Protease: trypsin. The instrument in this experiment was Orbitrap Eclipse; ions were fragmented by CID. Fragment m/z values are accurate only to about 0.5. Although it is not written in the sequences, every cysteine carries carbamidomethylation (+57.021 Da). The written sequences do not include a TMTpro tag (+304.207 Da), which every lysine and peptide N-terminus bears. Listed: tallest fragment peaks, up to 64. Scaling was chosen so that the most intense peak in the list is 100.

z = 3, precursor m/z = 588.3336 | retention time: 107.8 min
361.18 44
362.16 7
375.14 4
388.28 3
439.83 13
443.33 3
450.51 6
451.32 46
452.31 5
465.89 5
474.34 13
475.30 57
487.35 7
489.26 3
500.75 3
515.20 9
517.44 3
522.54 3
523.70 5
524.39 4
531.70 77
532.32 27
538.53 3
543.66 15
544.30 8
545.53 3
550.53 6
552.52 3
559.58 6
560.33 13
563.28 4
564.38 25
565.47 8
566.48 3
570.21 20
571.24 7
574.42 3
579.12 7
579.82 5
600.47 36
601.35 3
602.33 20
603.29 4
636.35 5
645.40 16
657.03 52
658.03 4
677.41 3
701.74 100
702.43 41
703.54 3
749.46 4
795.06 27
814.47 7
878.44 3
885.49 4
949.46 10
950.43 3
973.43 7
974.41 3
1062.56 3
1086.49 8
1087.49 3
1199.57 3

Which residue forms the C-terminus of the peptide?
R (arginine).

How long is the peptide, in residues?
A total of 12 residues.

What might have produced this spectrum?
EMALEAIVQLWR [99%]

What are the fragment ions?
y2 (361.18) | y2+i (362.16) | b5(2+) (439.83) | y7(2+) (443.33) | y3 (474.34) | b6(2+) (475.30) | b7(2+) (531.70) | y9(2+) (564.38) | y4 (602.33) | y4+i (603.29) | b3 (636.35) | b9(2+) (645.40) | b10(2+) (701.74) | b4 (749.46) | b11(2+) (795.06) | y6 (814.47) | b5 (878.44) | y7 (885.49) | b6 (949.46) | b6+i (950.43) | b7 (1062.56)

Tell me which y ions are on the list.
y2, y3, y4, y6, y7 and y9.

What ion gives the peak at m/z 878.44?
m/z: 878.44 | Ion: b5 | Description: the first 5 residues (EMALE), charge 1+

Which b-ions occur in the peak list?
b3, b4, b5, b6, b7, b9, b10 and b11.

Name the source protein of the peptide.
Golgi-specific brefeldin A-resistance guanine nucleotide exchange factor 1 (GBF1, Q92538), residues 520 to 531.